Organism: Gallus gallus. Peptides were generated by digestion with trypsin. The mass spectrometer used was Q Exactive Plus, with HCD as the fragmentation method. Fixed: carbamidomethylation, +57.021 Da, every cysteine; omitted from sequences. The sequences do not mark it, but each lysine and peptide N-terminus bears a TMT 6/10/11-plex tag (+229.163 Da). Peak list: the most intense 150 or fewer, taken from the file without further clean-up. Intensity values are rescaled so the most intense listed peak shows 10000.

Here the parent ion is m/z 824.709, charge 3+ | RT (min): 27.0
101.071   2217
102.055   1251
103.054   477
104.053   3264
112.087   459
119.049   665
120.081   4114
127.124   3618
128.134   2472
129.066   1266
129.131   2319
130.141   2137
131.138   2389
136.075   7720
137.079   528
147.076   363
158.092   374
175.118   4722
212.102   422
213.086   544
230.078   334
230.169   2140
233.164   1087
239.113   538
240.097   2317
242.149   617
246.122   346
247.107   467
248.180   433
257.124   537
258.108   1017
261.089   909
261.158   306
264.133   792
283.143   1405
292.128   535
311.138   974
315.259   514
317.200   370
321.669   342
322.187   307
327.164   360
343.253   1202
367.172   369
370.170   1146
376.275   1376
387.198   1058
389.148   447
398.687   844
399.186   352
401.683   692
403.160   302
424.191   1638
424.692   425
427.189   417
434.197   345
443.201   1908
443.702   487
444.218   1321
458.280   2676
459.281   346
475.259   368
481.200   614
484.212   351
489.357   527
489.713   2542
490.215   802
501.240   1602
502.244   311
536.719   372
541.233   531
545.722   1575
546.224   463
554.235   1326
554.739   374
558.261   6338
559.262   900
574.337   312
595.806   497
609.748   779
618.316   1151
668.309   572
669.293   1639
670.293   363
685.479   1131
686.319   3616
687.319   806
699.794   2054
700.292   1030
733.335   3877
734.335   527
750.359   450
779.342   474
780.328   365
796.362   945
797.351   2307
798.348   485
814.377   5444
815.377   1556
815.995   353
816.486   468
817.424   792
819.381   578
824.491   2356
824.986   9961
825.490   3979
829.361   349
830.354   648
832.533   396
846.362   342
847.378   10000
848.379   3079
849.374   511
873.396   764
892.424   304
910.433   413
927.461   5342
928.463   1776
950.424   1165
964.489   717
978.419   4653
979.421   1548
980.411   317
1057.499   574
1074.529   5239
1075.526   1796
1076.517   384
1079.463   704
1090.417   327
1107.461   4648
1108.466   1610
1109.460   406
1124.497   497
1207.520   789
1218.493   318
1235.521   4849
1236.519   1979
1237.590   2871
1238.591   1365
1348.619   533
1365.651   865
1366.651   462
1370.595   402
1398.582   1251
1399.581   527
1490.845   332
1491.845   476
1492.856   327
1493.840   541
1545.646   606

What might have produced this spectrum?
IDCDNMEQYFIQQGGGPDR, confident, 99%

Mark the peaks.
101.071 → imm. Q
102.055 → imm. E
104.053 → imm. M
112.087 → imm. R-17
120.081 → imm. F
127.124 → reporter
128.134 → reporter
129.131 → reporter
130.141 → reporter
131.138 → reporter
136.075 → imm. Y
137.079 → imm. Y isotope
158.092 → y1-17
175.118 → y1
212.102 → GGP internal
213.086 → PD internal
230.078 → DN internal
230.169 → tag ion
233.164 → FI-28 internal
240.097 → EQ-18 internal
242.149 → IQ internal
257.124 → QQ internal
258.108 → EQ internal
261.089 → ME internal
261.158 → FI internal
264.133 → QY-28 internal
283.143 → YF-28 internal
292.128 → QY internal
311.138 → YF internal
315.259 → a1
343.253 → b1
370.170 → y3-17
387.198 → y3
389.148 → MEQ internal
398.687 → y8-18(2+)
399.186 → y8-18(2+) isotope
427.189 → y4-17
444.218 → y4
458.280 → b2
459.281 → b2 isotope
484.212 → y5-17
501.240 → y5
502.244 → y5 isotope
541.233 → y6-17
558.261 → y6
559.262 → y6 isotope
618.316 → b3
668.309 → y7-18
669.293 → y7-17
670.293 → y7-17 isotope
686.319 → y7
687.319 → y7 isotope
733.335 → b4
734.335 → b4 isotope
796.362 → y8-18
797.351 → y8-17
798.348 → y8-17 isotope
814.377 → y8
815.377 → y8 isotope
819.381 → a5
829.361 → b5-18
830.354 → b5-17
847.378 → b5
848.379 → b5 isotope
910.433 → y9-17
927.461 → y9
928.463 → y9 isotope
950.424 → a6
978.419 → b6
979.421 → b6 isotope
1057.499 → y10-17
1074.529 → y10
1075.526 → y10 isotope
1079.463 → a7
1107.461 → b7
1108.466 → b7 isotope
1109.460 → b7 2nd isotope
1207.520 → a8
1218.493 → b8-17
1235.521 → b8
1236.519 → b8 isotope
1237.590 → y11
1238.591 → y11 isotope
1348.619 → y12-17
1365.651 → y12
1366.651 → y12 isotope
1370.595 → a9
1398.582 → b9
1399.581 → b9 isotope
1545.646 → b10

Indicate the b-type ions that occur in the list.
b1, b2, b3, b4, b5, b6, b7, b8, b9 and b10.

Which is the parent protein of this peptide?
ATP-dependent RNA helicase DDX1 (DDX1, Q90WU3), residues 517 to 535.